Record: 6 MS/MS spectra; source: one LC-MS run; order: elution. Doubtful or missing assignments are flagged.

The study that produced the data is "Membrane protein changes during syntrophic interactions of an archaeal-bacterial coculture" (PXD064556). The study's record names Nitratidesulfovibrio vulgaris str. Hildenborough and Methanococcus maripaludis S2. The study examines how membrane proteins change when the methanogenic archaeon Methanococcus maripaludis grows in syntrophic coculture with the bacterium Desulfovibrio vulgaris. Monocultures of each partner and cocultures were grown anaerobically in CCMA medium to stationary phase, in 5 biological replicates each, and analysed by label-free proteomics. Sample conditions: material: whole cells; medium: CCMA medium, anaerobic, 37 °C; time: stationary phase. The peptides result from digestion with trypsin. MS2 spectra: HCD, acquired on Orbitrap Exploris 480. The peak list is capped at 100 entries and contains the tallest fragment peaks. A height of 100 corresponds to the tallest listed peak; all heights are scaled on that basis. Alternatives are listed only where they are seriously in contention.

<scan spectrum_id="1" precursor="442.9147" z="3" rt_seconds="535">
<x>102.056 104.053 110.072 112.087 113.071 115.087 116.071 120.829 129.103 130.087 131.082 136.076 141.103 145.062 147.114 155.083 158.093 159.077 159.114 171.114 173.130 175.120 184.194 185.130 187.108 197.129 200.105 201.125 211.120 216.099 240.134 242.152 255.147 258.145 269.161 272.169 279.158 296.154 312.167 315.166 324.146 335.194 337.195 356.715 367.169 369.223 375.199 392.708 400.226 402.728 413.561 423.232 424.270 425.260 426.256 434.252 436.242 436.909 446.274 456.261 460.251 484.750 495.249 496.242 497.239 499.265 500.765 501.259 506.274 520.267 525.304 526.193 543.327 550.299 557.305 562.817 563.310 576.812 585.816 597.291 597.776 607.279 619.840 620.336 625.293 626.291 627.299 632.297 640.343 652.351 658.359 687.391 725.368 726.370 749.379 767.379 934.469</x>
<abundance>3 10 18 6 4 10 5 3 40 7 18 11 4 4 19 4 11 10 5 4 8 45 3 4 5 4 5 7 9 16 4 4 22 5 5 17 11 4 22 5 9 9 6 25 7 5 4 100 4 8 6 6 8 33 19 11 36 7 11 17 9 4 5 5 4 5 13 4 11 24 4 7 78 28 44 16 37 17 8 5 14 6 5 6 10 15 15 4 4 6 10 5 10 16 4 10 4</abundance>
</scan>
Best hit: ARVEGRDPSALR
Conf.: 98%
Precursor mass error: +4.4 ppm | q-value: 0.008
Fragment annotation: 102.056 [immonium E], 112.087 [immonium R-NH3], 158.093 [y1-NH3+], 175.120 [y1+], 211.120 [b2-NH3+], 272.169 [y5++], 335.194 [b6++], 392.708 [b7++], 436.242 [y8++], 436.909 [prec-H2O+++], 446.274 [y4+], 456.261 [b4+], 484.750 [b9++], 500.765 [y9++], 520.267 [b10++], 543.327 [y5+], 550.299 [y10++], 576.812 [b11++], 619.840 [y11-NH3++], 620.336 [y11-NH3++ isotope], 640.343 [y6-H2O+], 652.351 [b6-NH3+], 658.359 [y6+], 767.379 [b7-NH3+]

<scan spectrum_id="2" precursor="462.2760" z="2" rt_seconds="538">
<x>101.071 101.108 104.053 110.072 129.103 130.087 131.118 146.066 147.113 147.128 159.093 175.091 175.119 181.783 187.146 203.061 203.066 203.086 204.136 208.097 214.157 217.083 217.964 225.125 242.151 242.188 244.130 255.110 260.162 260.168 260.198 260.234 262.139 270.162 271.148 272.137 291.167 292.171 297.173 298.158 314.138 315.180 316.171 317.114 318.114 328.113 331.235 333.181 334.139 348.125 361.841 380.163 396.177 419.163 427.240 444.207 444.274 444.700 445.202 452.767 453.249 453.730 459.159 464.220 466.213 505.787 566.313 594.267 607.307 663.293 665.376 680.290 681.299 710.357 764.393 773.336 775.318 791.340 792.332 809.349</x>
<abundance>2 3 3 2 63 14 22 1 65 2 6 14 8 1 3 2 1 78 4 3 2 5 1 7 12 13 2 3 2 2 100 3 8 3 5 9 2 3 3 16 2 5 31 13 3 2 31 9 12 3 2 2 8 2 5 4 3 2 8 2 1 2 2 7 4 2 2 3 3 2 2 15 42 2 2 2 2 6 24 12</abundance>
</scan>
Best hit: unassigned

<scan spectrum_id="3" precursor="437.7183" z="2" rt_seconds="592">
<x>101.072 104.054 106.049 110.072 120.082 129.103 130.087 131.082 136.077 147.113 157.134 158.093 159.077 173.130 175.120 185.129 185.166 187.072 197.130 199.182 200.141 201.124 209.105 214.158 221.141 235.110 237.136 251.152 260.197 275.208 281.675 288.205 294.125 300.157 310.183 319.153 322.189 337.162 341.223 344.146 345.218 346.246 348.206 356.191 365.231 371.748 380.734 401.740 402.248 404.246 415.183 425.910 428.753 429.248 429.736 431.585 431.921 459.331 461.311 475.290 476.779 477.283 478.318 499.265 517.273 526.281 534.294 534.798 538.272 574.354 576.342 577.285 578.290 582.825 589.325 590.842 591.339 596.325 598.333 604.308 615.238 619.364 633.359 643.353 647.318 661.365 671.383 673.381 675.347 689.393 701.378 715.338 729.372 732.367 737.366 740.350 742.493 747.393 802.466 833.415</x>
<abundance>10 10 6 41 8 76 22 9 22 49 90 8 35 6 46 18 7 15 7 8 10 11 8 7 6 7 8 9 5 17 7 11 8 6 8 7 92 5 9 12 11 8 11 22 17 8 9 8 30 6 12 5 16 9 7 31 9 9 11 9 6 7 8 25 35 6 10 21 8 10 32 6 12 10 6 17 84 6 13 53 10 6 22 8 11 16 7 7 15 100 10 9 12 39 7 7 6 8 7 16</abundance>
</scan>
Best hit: unknown
Several fragments fit a peptide of similar m/z: KVHITGASDNLR/3 at m/z 437.58, with 175.120 [y1+], 288.205 [y2+], 365.231 [b3+], 402.248 [y3+], 517.273 [y4+], 604.308 [y5+], 675.347 [y6+], 732.367 [y7+], 833.415 [y8+]

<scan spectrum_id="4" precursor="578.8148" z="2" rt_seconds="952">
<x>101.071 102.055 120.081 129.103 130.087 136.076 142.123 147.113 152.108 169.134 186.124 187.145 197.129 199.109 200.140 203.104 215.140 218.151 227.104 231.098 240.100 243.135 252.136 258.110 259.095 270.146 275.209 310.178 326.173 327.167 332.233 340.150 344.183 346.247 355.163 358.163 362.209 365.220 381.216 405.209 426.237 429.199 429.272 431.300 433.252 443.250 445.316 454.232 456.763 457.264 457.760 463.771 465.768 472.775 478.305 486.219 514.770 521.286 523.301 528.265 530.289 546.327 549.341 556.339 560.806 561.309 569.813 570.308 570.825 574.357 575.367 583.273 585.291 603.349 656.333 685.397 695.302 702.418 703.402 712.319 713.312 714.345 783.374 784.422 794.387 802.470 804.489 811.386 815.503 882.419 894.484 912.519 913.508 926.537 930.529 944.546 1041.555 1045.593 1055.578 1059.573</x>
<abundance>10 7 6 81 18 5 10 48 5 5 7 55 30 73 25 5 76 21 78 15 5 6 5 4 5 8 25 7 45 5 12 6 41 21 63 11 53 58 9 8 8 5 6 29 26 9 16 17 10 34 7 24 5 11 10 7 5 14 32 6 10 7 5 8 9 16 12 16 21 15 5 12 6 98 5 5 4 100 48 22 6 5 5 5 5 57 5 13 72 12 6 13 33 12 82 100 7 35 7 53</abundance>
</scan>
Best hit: not identified

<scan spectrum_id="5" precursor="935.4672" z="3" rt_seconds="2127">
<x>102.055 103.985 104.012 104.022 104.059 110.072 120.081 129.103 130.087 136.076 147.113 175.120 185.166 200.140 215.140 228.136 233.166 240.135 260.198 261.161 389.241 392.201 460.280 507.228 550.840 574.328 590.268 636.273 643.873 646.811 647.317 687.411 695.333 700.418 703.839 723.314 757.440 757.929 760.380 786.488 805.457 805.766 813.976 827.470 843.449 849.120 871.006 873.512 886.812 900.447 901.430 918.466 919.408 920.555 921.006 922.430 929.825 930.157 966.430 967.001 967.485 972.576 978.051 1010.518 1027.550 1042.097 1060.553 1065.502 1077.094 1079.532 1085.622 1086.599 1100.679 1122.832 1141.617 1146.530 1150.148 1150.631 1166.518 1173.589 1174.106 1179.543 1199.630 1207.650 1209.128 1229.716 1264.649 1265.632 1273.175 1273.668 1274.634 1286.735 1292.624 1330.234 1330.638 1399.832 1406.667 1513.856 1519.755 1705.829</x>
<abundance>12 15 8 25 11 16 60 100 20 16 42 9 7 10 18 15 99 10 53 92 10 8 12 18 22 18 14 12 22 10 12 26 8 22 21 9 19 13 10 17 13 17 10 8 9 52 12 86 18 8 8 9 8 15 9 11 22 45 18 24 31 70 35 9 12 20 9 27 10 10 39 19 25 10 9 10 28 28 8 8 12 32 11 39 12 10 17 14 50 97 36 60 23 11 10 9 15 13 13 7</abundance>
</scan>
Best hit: GKGVSFM(+15.99)ENNVGFHGKAPNK(+42.01)EELEK
Conf.: 45%
Could also be: other 55%
Fragment annotation: 102.055 [immonium E], 110.072 [immonium H], 120.081 [immonium F], 129.103 [y1-H2O+], 130.087 [y1-NH3+], 147.113 [y1+], 389.241 [y3+], 590.268 [b11++], 647.317 [y5+], 966.430 [b9+], 1010.518 [y8-H2O+], 1079.532 [b20++], 1179.543 [b11+], 1705.829 [b16+]
Likely also present: FLMDESKDVNINIGEKVSVLNAEIK/3 at m/z 935.83, with 260.198 [y2+], 261.161 [b2+], 392.201 [b3+], 460.280 [y4+], 507.228 [b4+], 636.273 [b5+], 972.576 [y9+], 1229.716 [y11+], 1286.735 [y12+], 1292.624 [b11+], 1406.667 [b12+], 1513.856 [y14+], 1519.755 [b13+]

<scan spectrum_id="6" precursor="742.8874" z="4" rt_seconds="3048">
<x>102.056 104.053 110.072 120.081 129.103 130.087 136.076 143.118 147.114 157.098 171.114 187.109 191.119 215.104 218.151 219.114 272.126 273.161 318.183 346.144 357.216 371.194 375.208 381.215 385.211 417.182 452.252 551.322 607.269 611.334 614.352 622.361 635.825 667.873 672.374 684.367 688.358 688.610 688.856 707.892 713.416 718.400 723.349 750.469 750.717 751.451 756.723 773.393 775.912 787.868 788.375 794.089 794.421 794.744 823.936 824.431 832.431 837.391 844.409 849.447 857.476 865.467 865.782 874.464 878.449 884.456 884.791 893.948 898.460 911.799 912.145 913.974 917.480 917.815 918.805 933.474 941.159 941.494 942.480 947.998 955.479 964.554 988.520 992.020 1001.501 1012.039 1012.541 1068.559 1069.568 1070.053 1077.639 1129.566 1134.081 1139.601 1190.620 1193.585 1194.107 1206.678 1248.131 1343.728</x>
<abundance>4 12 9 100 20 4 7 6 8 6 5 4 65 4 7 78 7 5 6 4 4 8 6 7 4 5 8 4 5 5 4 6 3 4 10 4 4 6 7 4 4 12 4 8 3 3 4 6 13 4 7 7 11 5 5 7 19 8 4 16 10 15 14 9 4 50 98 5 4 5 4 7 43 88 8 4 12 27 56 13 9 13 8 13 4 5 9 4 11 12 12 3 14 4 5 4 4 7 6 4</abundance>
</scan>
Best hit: no reliable match